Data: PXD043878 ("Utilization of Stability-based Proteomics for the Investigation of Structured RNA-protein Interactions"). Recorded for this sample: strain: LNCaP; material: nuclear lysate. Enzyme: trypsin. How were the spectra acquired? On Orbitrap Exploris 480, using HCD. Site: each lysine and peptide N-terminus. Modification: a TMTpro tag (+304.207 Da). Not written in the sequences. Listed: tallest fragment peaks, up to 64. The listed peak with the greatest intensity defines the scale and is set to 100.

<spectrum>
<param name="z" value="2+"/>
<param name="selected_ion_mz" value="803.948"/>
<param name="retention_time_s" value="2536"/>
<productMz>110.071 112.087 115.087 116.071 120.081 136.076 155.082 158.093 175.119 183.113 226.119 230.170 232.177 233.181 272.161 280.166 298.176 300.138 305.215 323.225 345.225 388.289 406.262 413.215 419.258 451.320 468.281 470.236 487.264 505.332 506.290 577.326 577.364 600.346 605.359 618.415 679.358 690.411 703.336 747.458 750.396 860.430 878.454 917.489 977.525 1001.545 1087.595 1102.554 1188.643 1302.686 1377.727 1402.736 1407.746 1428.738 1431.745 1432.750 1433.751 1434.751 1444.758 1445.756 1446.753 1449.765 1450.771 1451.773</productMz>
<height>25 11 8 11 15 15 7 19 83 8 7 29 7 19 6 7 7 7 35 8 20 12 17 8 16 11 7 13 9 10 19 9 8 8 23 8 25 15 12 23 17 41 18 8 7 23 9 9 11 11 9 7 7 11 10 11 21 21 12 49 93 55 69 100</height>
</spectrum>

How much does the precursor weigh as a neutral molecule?
1605.881 Da, where the mass equals 2 times (m/z − 1.00728).

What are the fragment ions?
175.12 → y1
487.26 → y5
600.35 → y6
917.49 → y9
1087.60 → y11
1188.64 → y12
419.26 → b1
577.33 → b3
690.41 → b4
158.09 → y1-NH3
413.22 → y4-NH3
470.24 → y5-NH3
112.09 → imm. R-NH3
305.22 → whole tag

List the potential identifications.
NTGIICTIGPASR
Estimated confidence: very high

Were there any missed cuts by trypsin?
Count: 0.